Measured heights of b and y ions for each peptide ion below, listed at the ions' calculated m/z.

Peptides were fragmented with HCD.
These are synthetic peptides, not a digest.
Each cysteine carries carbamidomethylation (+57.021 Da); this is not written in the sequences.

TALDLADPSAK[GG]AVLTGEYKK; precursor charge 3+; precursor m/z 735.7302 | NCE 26
147.1128 (3) <y1>,
173.0921 (56) <b2>,
286.1761 (14) <b3>,
401.2031 (27) <b4>,
438.2711 (3) <y3>,
469.2713 (4) <y8++>,
514.2871 (9) <b5>,
567.3137 (3) <y4>,
585.3243 (5) <b6>,
624.3351 (7) <y5>,
625.8588 (2) <y10++>,
700.3512 (8) <b7>,
725.3828 (13) <y6>,
753.4197 (100) <y13++>,
810.9332 (37) <y14++>,
838.4669 (15) <y7>,
846.4518 (80) <y15++>,
902.9938 (39) <y16++>,
937.5353 (7) <y8>,
960.5073 (96) <y17++>,
1008.5724 (13) <y9>,
1017.0493 (62) <y18++>,
1052.5679 (3) <y19++>,
1505.8323 (4) <y13>

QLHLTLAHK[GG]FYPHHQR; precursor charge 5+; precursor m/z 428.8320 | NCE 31
175.1190 (23) <y1>,
220.6219 (56) <y3++>,
289.1513 (23) <y4++>,
303.1775 (32) <y2>,
337.6777 (52) <y5++>,
379.2088 (13) <b3>,
419.2094 (12) <y6++>,
435.2472 (3) <b10+++>,
440.2365 (100) <y3>,
455.2304 (41) <y9+++>,
478.9095 (24) <y10+++>,
492.7436 (18) <y7++>,
516.6041 (21) <y11+++>,
550.2867 (29) <y12+++>,
577.2953 (37) <y4>,
587.9814 (13) <y13+++>,
593.3406 (4) <b5>,
613.8125 (25) <y8++>,
674.3481 (59) <y5>,
682.3420 (23) <y9++>,
717.8605 (20) <y10++>,
774.4026 (12) <y11++>,
824.9264 (4) <y12++>,
837.4114 (11) <y6>,
914.5207 (3) <b8>,
984.4799 (14) <y7>

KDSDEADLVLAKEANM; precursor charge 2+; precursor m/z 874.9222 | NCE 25
244.1292 (10) <b2>,
264.1013 (20) <y2>,
335.1384 (10) <y3>,
446.1881 (20) <b4>,
464.1810 (20) <y4>,
575.2308 (20) <b5>,
592.2759 (50) <y5>,
646.2679 (30) <b6>,
663.3130 (60) <y6>,
707.8566 (50) <b13++>,
743.3752 (70) <b14++>,
761.2948 (40) <b7>,
776.3971 (70) <y7>,
800.3967 (60) <b15++>,
973.4473 (100) <b9>,
988.5496 (20) <y9>,
1086.5314 (50) <b10>,
1103.5765 (10) <y10>,
1157.5685 (50) <b11>,
1285.6635 (10) <b12>

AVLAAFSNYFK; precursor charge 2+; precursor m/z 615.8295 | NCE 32
147.1128 (16) <y1>,
171.1128 (70) <b2>,
284.1969 (49) <b3>,
294.1812 (20) <y2>,
355.2340 (18) <b4>,
457.2445 (18) <y3>,
571.2875 (21) <y4>,
658.3195 (41) <y5>,
805.3879 (73) <y6>,
876.4250 (100) <y7>,
947.4622 (98) <y8>,
1060.5463 (62) <y9>

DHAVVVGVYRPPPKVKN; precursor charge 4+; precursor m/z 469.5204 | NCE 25
133.0608 (8) <y1>,
253.0931 (15) <b2>,
261.1557 (6) <y2>,
311.1714 (3) <b6++>,
324.1302 (9) <b3>,
339.6821 (1) <b7++>,
360.2242 (3) <y3>,
366.2014 (3) <b10+++>,
399.9083 (5) <y10+++>,
418.9154 (13) <y11+++>,
423.1987 (30) <b4>,
430.9033 (2) <b12+++>,
451.9382 (12) <y12+++>,
463.2542 (3) <b13+++>,
468.2929 (2) <y8++>,
488.3191 (2) <y4>,
522.2671 (60) <b5>,
541.6629 (2) <y15+++>,
548.7985 (7) <b10++>,
549.8246 (22) <y9++>,
581.6736 (2) <b16+++>,
585.3719 (4) <y5>,
597.3250 (3) <b11++>,
599.3588 (12) <y10++>,
621.3355 (4) <b6>,
627.8695 (100) <y11++>,
677.4037 (23) <y12++>,
678.3569 (9) <b7>,
726.9379 (8) <y13++>,
779.4774 (2) <y7>

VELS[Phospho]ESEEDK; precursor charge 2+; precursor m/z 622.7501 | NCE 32
147.1128 (43) <y1>,
229.1183 (100) <b2>,
262.1397 (27) <y2>,
391.1823 (13) <y3>,
520.2249 (8) <y4>,
607.2570 (43) <y5>,
736.2996 (17) <y6>,
903.2979 (17) <y7>,
1016.3820 (8) <y8>

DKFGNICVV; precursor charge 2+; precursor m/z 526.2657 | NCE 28
118.0863 (100) <y1>,
217.1547 (57) <y2>,
244.1292 (18) <b2>,
338.1767 (21) <b6++>,
377.1853 (27) <y3>,
418.1920 (27) <b7++>,
562.2620 (30) <b5>,
675.3461 (83) <b6>,
808.4022 (13) <y7>,
835.3767 (83) <b7>,
934.4451 (48) <b8>

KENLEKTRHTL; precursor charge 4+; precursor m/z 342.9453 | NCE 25
132.1019 (31) <y1>,
233.1496 (41) <y2>,
258.1448 (9) <b2>,
314.1823 (14) <y5++>,
333.1978 (9) <y8+++>,
370.2085 (23) <y3>,
372.1878 (29) <b3>,
378.2298 (86) <y6++>,
379.5439 (26) <b9+++>,
413.2264 (21) <b10+++>,
414.2263 (36) <y10+++>,
442.7511 (100) <y7++>,
485.2718 (14) <b4>,
499.2931 (19) <y8++>,
500.2827 (10) <b8++>,
568.8122 (11) <b9++>,
627.3573 (23) <y5>

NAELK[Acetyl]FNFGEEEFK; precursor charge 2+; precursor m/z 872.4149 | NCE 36
147.1128 (16) <y1>,
186.0873 (98) <b2>,
294.1812 (45) <y2>,
315.1299 (100) <b3>,
423.2238 (16) <y3>,
428.2140 (12) <b4>,
552.2664 (26) <y4>,
598.3195 (3) <b5>,
681.3090 (11) <y5>,
738.3304 (39) <y6>,
885.3989 (32) <y7>,
999.4418 (29) <y8>,
1146.5103 (39) <y9>,
1316.6157 (13) <y10>,
1429.6998 (5) <y11>,
1558.7424 (2) <y12>

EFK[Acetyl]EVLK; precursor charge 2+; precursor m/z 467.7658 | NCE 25
147.1128 (73) <y1>,
260.1969 (58) <y2>,
277.1183 (4) <b2>,
329.7103 (30) <y5++>,
359.2653 (39) <y3>,
403.2445 (18) <y6++>,
447.2238 (3) <b3>,
488.3079 (100) <y4>,
658.4134 (70) <y5>,
675.3348 (2) <b5>,
805.4818 (5) <y6>

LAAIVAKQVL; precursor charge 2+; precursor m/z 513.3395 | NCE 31
132.1019 (21) <y1>,
185.1284 (100) <b2>,
231.1703 (6) <y2>,
256.1656 (83) <b3>,
359.2289 (6) <y3>,
369.2496 (11) <b4>,
398.2580 (3) <b8++>,
468.3181 (8) <b5>,
487.3239 (19) <y4>,
539.3552 (6) <b6>,
558.3610 (30) <y5>,
657.4294 (45) <y6>,
667.4501 (7) <b7>,
770.5134 (12) <y7>,
795.5087 (24) <b8>,
841.5505 (11) <y8>,
894.5771 (6) <b9>,
912.5877 (5) <y9>

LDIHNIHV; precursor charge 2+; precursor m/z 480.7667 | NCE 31
118.0863 (28) <y1>,
229.1183 (48) <b2>,
255.1452 (86) <y2>,
310.1692 (100) <y5++>,
342.2024 (8) <b3>,
366.7112 (72) <y6++>,
368.2292 (16) <y3>,
422.2272 (24) <b7++>,
424.2247 (48) <y7++>,
479.2613 (16) <b4>,
482.2722 (66) <y4>,
593.3042 (73) <b5>,
619.3311 (87) <y5>,
706.3882 (43) <b6>,
732.4152 (19) <y6>,
843.4471 (6) <b7>,
847.4421 (33) <y7>

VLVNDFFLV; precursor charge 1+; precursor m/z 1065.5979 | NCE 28
213.1598 (98) <b2>,
231.1703 (21) <y2>,
312.2282 (44) <b3>,
426.2711 (27) <b4>,
525.3071 (8) <y4>,
541.2980 (100) <b5>,
688.3665 (81) <b6>,
835.4349 (85) <b7>,
948.5189 (44) <b8>

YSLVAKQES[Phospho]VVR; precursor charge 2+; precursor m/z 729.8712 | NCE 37
175.1190 (68) <y1>,
251.1026 (100) <b2>,
274.1874 (19) <y2>,
364.1867 (55) <b3>,
373.2558 (28) <y3>,
463.2551 (12) <b4>,
925.4503 (9) <y7>,
996.4874 (28) <y8>